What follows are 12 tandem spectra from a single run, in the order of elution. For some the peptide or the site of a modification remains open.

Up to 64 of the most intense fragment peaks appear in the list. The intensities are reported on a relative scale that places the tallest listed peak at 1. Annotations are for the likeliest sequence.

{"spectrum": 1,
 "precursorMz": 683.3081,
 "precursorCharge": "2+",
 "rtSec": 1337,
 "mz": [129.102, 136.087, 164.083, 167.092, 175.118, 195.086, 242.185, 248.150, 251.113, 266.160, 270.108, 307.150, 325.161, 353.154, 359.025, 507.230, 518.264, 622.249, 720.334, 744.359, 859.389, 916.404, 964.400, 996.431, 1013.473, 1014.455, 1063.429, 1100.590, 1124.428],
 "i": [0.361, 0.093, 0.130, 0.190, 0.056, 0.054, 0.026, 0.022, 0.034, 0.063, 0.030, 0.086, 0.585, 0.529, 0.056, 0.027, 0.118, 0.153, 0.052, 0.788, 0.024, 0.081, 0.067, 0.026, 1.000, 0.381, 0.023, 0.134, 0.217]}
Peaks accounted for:
  167.09 internal GH-CO
  175.12 y1
  195.09 internal GH
  270.11 internal PGD
  325.16 a4
  353.15 b4
  507.23 b6
  518.26 y4
  622.25 b7
  744.36 y6
  859.39 y7
  916.40 y8
  996.43 y9-NH3
  1013.47 y9
  1063.43 b11
Leading candidate: ASGHPGDPESQQR
Reliability: very high, 99%
PTMs: none | Cleavages seen: 7 of 12 | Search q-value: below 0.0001

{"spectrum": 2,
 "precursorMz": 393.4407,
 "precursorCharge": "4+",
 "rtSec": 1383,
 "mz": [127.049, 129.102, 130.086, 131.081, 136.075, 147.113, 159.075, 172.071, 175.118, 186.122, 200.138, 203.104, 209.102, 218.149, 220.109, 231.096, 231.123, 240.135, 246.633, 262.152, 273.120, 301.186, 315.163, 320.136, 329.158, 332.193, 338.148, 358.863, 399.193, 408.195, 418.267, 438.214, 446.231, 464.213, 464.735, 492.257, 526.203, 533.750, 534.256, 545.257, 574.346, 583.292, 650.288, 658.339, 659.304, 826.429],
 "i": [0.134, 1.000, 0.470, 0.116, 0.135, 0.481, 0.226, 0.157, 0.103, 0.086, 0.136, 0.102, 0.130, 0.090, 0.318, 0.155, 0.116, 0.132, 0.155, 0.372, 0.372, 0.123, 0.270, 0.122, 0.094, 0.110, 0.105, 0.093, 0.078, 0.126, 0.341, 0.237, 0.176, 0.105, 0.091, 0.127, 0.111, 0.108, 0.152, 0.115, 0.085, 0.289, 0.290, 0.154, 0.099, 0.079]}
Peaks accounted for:
  129.10 y1-H2O
  130.09 y1-NH3
  131.08 a2
  147.11 y1
  159.08 b2
  200.14 y2-H2O
  218.15 y2
  273.12 b3
  315.16 y3-NH3
  332.19 y3
  446.23 y4
  533.75 y9-H2O(2+)
  583.29 y5
  826.43 y7
Leading candidate: TGNLTEEDKHNNAK
Reliability: very high, 99%
PTMs: none | Cleavages seen: 8 of 13 | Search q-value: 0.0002

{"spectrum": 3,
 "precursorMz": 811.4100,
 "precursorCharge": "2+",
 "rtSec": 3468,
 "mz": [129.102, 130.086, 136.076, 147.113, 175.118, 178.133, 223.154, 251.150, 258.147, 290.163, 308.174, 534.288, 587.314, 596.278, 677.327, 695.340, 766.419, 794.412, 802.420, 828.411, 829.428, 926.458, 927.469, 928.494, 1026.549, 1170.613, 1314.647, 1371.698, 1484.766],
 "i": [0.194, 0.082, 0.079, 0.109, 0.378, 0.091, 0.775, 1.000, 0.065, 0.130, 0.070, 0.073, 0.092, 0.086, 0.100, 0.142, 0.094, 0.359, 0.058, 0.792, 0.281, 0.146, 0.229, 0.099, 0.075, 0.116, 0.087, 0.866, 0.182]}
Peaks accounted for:
  175.12 y1
  223.15 a2
  251.15 b2
  290.16 b3-H2O
  308.17 b3
  587.31 y5
  596.28 b7
  677.33 b8-H2O
  695.34 b8
  766.42 a9
  794.41 b9
  802.42 p-H2O(2+)
  828.41 y8
  1026.55 y10
  1170.61 y12
  1314.65 y14
  1371.70 y15
  1484.77 y16
Leading candidate: HLGGSGSVVPGSPSLDR
Reliability: high, 90%
PTMs: none | Cleavages seen: 9 of 16 | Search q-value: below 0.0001

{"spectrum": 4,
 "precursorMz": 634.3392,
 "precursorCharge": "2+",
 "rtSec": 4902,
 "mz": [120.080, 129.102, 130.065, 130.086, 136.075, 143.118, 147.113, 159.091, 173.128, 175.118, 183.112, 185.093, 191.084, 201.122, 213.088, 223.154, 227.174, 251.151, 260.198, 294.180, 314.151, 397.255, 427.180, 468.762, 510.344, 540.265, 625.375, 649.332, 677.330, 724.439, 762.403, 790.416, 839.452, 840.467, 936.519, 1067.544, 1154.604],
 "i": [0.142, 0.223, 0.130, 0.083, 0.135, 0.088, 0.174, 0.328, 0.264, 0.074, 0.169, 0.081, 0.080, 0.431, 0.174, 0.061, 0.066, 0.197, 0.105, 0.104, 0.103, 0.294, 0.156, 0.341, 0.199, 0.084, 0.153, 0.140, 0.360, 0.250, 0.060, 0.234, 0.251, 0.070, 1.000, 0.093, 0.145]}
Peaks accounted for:
  129.10 y1-H2O
  130.09 y1-NH3
  147.11 y1
  173.13 a2
  183.11 b2-H2O
  185.09 internal PD-CO
  201.12 b2
  213.09 internal PD
  223.15 internal LH-CO
  251.15 internal LH
  260.20 y2
  314.15 b3-H2O
  397.26 y3
  468.76 y8(2+)
  510.34 y4
  540.27 internal PDVDL
  625.38 y5
  677.33 internal PDVDLH
  724.44 y6
  839.45 y7
  936.52 y8
  1067.54 y9
  1154.60 y10
Leading candidate: ISMPDVDLHIK
Reliability: low, 50%
Runners-up: ISMPDVDLHLK (low, 50%)

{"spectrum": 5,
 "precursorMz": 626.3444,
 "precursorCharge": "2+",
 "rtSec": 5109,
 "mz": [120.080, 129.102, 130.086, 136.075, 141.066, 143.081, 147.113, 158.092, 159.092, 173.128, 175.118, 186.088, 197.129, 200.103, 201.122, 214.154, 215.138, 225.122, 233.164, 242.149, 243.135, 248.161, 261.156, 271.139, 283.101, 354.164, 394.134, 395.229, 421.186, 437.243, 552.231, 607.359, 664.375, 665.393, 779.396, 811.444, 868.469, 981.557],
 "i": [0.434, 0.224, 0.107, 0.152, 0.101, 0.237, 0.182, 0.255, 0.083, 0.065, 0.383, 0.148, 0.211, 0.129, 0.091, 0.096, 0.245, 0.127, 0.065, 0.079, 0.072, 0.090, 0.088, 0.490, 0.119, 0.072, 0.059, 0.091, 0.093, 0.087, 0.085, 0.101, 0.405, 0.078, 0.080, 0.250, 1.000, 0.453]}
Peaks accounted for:
  120.08 imm. F
  136.08 imm. Y
  143.08 b2
  158.09 y1-NH3
  175.12 y1
  200.10 internal AQ
  214.15 internal QL-CO
  242.15 internal QL
  271.14 b3
  607.36 y5
  664.38 y6
  811.44 y7
  868.47 y8
  981.56 y9
Leading candidate: AAQLGFGGIYVR
Reliability: very high, 99%
PTMs: none | Cleavages seen: 7 of 11 | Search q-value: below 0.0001

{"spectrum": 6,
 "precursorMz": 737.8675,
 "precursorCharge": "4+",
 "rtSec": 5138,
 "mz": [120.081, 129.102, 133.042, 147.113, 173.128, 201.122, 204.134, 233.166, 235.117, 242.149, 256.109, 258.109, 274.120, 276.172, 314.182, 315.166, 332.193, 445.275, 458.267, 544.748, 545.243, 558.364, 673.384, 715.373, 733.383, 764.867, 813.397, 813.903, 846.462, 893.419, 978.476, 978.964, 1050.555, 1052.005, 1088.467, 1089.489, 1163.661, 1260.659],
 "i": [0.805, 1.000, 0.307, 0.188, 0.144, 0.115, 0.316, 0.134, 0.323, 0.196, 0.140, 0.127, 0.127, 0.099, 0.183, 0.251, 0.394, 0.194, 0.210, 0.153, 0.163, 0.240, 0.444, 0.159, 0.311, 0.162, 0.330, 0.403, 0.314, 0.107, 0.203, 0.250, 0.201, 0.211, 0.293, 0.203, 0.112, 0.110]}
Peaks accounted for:
  120.08 imm. F
  129.10 y1-H2O
  133.04 imm. C(cam)
  147.11 y1
  173.13 internal SI-CO
  201.12 internal SI
  204.13 y2
  235.12 internal PH
  242.15 internal IQ
  258.11 internal QE
  274.12 internal LC[Carbamidomethyl]
  276.17 b2
  314.18 y3-H2O
  315.17 y3-NH3
  332.19 y3
  445.28 y4
  458.27 y8(2+)
  558.36 y5
  673.38 y6
  715.37 b6-H2O
  733.38 b6
  764.87 y13(2+)
  813.40 y14(2+)
  813.90 y14(2+) iso1
  846.46 b7
  893.42 y15(2+)
  978.48 y17(2+)
  1050.56 b9
  1052.01 y18(2+)
  1163.66 b10
  1260.66 y11
Leading candidate: KFIQESIFGLC[Carbamidomethyl]PHMTEDNKDLIQGK
Reliability: very high, 99%
PTMs: carbamidomethylation on C11 | Cleavages seen: 16 of 24 | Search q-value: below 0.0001

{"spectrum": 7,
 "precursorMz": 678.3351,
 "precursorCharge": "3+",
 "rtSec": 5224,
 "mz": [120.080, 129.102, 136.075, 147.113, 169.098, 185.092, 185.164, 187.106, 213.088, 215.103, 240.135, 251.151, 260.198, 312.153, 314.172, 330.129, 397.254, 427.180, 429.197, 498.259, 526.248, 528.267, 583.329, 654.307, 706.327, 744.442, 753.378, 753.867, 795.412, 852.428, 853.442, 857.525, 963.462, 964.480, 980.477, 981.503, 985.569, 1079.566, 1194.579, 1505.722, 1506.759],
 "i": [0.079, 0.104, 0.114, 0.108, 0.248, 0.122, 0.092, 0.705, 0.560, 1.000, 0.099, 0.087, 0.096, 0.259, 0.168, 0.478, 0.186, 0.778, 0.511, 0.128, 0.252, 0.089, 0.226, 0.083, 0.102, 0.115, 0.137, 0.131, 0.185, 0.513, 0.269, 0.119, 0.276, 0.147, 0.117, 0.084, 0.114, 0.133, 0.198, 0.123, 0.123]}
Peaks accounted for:
  129.10 y1-H2O
  147.11 y1
  185.09 internal PD-CO
  187.11 a2
  213.09 internal PD
  215.10 b2
  251.15 internal HL
  260.20 y2
  312.15 internal DVP
  314.17 b3
  330.13 internal DVD
  397.25 y3
  427.18 internal DVPD
  429.20 b4
  526.25 internal PDVDV
  528.27 b5
  583.33 y4
  654.31 internal PDVDVQ
  753.38 y13(2+)
  795.41 y6
  852.43 y7
  963.46 y8-NH3
  980.48 y8
  1079.57 y9
  1194.58 y10
  1505.72 y13
Leading candidate: VDVDVPDVDVQGPDWHLK
Reliability: very high, 99%
PTMs: none | Cleavages seen: 13 of 17 | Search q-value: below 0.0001

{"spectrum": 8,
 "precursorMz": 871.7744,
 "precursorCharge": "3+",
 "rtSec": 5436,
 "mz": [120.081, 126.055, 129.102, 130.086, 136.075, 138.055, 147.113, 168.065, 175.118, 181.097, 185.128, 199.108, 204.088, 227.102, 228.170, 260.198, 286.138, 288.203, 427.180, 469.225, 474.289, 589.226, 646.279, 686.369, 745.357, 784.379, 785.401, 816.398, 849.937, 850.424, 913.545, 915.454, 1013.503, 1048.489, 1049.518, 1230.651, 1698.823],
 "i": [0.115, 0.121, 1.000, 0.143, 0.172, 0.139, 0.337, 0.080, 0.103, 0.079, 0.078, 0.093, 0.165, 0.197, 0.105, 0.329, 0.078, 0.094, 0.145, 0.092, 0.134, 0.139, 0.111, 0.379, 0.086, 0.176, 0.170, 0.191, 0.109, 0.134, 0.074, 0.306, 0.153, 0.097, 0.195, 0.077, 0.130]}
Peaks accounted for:
  129.10 y1-H2O
  130.09 y1-NH3
  147.11 y1
  228.17 b2
  260.20 y2
  286.14 internal DVA
  427.18 internal PDVD
  474.29 y4
  646.28 b6
  686.37 y6
  745.36 b7
  816.40 b8
  849.94 y15(2+)
  913.55 y8
  915.45 b9
  1230.65 y11
Leading candidate: VKGDMDVAVPEIEGEMKVPDVDIK
Reliability: high, 90%
PTMs: none | Cleavages seen: 11 of 23 | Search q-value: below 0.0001

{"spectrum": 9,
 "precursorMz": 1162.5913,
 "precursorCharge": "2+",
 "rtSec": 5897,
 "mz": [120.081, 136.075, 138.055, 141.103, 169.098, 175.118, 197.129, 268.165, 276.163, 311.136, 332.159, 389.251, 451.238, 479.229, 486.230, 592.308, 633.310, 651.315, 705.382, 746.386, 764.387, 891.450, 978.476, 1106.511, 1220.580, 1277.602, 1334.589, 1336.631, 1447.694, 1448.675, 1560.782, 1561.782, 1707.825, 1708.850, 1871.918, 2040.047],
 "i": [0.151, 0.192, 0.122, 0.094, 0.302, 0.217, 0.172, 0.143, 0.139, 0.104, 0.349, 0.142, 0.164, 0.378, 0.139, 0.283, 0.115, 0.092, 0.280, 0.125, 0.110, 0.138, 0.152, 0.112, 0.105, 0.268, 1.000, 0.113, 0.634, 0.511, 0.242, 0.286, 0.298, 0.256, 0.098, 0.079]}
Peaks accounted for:
  120.08 imm. F
  136.08 imm. Y
  141.10 internal AP-CO
  169.10 internal AP
  175.12 y1
  197.13 b2-H2O
  268.17 b3-H2O
  276.16 y2
  332.16 internal PAY
  389.25 y3
  479.23 internal PAYF
  592.31 internal PAYFI
  705.38 y6
  746.39 b7-H2O
  764.39 b7
  891.45 y8
  978.48 y9
  1106.51 y10
  1220.58 y11
  1277.60 y12
  1334.59 y13
  1447.69 y14
  1560.78 y15
  1561.78 y15 iso1
  1707.83 y16
Leading candidate: ITAPAYFILGGNQSGEGC[Carbamidomethyl]VITR
Reliability: very high, 99%
PTMs: carbamidomethylation on C18 | Cleavages seen: 13 of 21 | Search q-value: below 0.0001

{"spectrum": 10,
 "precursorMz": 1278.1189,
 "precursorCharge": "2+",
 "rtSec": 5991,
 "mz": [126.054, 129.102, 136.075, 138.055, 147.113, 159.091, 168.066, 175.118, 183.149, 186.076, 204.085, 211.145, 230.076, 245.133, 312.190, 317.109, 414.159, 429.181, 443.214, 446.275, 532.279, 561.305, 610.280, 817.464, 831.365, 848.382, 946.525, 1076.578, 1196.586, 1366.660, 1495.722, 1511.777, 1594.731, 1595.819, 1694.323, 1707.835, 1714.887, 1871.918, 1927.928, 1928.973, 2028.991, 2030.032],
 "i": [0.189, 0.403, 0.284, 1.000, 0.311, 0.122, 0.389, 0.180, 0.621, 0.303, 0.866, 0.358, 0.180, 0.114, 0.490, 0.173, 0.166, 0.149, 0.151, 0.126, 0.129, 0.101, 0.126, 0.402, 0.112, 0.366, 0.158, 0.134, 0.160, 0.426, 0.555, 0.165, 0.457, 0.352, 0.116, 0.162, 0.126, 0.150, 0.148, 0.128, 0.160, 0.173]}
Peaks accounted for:
  129.10 y1-H2O
  136.08 imm. Y
  147.11 y1
  159.09 imm. W
  230.08 b3
  312.19 internal PIT
  317.11 b4
  414.16 b5
  446.28 y3
  532.28 internal PITGY
  561.31 y4
  610.28 b7-H2O
  817.46 y7
  848.38 b9
  1366.66 y11
  1495.72 y12
  1707.84 y14
  1927.93 y16
  2028.99 y17
Leading candidate: DGGSPITGYLVEYQEEGAKDWIK
Reliability: very high, 99%
PTMs: none | Cleavages seen: 12 of 22 | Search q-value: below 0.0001

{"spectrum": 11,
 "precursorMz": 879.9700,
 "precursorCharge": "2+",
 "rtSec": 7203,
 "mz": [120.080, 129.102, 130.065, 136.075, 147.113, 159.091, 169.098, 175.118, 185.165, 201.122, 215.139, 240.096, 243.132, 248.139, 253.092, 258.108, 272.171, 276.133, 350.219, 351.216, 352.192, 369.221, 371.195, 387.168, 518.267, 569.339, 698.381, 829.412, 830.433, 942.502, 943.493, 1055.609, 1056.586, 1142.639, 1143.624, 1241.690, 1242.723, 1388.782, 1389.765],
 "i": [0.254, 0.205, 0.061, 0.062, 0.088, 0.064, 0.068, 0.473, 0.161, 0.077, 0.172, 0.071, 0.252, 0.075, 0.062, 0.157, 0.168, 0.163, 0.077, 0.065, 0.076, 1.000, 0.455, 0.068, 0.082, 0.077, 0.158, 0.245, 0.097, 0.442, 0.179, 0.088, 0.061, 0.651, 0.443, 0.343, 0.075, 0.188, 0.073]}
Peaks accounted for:
  120.08 imm. F
  175.12 y1
  201.12 internal SI
  215.14 a2
  240.10 internal EQ-H2O
  243.13 b2
  248.14 internal QF-CO
  258.11 internal EQ
  272.17 y2
  276.13 internal QF
  352.19 y3-NH3
  369.22 y3
  371.20 b3
  518.27 b4
  569.34 y5
  698.38 y6
  829.41 y7
  942.50 y8
  1055.61 y9
  1142.64 y10
  1241.69 y11
  1388.78 y12
Leading candidate: LEQFVSILMESIPPR
Reliability: very high, 99%
PTMs: none | Cleavages seen: 12 of 14 | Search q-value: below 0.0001

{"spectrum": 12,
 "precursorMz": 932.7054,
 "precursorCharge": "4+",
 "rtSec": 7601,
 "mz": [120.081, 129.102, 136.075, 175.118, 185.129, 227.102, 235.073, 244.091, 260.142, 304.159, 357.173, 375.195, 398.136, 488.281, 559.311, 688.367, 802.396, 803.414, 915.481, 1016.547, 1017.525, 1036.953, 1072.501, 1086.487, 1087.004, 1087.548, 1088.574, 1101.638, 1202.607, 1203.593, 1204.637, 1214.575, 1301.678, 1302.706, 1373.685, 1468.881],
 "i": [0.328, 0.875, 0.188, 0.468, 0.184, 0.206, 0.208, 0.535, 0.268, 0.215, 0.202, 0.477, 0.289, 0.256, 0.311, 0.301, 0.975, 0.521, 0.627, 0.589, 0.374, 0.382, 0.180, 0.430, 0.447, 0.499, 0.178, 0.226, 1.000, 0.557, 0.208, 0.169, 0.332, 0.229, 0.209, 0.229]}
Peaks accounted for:
  120.08 imm. F
  175.12 y1
  185.13 internal LA
  227.10 internal PE
  244.09 internal NE
  260.14 b2
  304.16 y2
  357.17 internal INE
  375.20 y3
  488.28 y4
  559.31 y5
  688.37 y6
  802.40 y7
  915.48 y8
  1016.55 y9
  1036.95 b20(2+)
  1086.49 b21(2+)
  1087.55 y10
  1202.61 y11
  1301.68 y12
Leading candidate: MKPEFESAAEVLHGDAESSGVLAAVDATINEALAER
Reliability: high, 90%
PTMs: none | Cleavages seen: 15 of 35 | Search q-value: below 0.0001

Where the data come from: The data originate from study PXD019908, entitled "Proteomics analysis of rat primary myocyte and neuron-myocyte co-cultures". The material is from Rattus norvegicus. Digestion enzyme: trypsin. MS/MS acquired on Q Exactive.